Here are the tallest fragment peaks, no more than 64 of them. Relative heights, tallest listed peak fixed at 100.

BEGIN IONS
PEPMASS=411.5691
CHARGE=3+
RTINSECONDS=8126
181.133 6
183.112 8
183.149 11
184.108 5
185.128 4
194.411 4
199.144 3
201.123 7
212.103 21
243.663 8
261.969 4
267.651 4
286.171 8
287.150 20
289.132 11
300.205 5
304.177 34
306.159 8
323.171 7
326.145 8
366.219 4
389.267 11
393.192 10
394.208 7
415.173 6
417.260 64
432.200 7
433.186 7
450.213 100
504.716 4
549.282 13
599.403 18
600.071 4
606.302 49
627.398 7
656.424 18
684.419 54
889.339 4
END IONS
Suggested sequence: FRIPLGVGSMR - secure
Modifications: none | Backbone bonds with an ion: 7 of 10 | Measured neutral mass: 1231.685 Da
Explained peaks: 450.213 -> y4, 417.260 -> b3, 684.419 -> b6, 606.302 -> y6, 304.177 -> b2, 287.150 -> b2-NH3, 599.403 -> a5, 656.424 -> a6, 549.282 -> y5, 389.267 -> a3, 289.132 -> y2-NH3, 393.192 -> y3, 306.159 -> y2, 433.186 -> y4-NH3, 627.398 -> b5, 432.200 -> y4-H2O

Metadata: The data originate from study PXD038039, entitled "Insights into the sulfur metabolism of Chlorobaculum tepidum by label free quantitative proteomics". Derived from Chlorobaculum tepidum TLS. Experimental condition: material: whole cell lysate; time: 40 hours post incubation. Digestion of the proteins employed trypsin. The fragmentation method was HCD.